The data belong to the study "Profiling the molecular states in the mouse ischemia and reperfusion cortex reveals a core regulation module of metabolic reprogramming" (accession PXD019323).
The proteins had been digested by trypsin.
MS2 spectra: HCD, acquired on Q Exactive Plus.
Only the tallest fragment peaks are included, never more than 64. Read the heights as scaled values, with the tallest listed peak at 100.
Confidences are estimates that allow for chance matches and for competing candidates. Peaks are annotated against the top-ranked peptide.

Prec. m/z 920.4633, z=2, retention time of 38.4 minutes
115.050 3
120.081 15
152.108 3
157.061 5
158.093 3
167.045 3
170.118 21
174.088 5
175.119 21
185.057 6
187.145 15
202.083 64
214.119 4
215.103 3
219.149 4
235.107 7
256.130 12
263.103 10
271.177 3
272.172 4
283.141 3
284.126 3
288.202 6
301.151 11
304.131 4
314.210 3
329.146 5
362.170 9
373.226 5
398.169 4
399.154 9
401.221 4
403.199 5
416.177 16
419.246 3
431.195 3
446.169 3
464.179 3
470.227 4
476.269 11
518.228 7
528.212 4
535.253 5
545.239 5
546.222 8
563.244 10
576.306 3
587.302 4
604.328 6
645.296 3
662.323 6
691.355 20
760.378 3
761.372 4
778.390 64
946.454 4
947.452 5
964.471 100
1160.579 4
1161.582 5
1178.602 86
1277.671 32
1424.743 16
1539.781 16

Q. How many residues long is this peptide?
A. The peptide has 15 residues.

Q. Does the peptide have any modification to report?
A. Yes (hydroxyisobutyrylation on K7).

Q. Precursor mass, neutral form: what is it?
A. A neutral mass of 1838.912 Da follows from (m/z − 1.00728) × 2.

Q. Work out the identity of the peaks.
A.
175.119	y1
288.202	y2
419.246	y3
476.269	y4
604.328	y5
691.355	y6
778.390	y7
964.471	y8
1178.602	y9
1277.671	y10
1424.743	y11
1539.781	y12
202.083	b2
301.151	b3
416.177	b4
563.244	b5
662.323	b6
158.093	y1-NH3
271.177	y2-NH3
587.302	y5-NH3
760.378	y7-H2O
761.372	y7-NH3
946.454	y8-H2O
947.452	y8-NH3
1160.579	y9-H2O
1161.582	y9-NH3
185.057	b2-NH3
283.141	b3-H2O
284.126	b3-NH3
398.169	b4-H2O
399.154	b4-NH3
545.239	b5-H2O
546.222	b5-NH3
645.296	b6-NH3
174.088	a2
535.253	a5
214.119	int. NV
215.103	int. VD
235.107	int. DF-CO
263.103	int. DF
314.210	int. VK[hydroxyisobutyryl]
329.146	int. NVD
362.170	int. VDF
373.226	int. K[hydroxyisobutyryl]W-CO
401.221	int. K[hydroxyisobutyryl]W
576.306	int. DFVK[hydroxyisobutyryl]
120.081	F immonium

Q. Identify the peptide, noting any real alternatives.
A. SNVDFVK[hydroxyisobutyryl]WSSQGMLR
Chance of being right: 90%
Competing matches: none

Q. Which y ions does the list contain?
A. y1, y2, y3, y4, y5, y6, y7, y8, y9, y10, y11 and y12.

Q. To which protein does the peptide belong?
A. Heat shock 70 kDa protein 12A (Hspa12a, Q8K0U4), residues 428 to 442.

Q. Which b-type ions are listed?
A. b2, b3, b4, b5 and b6.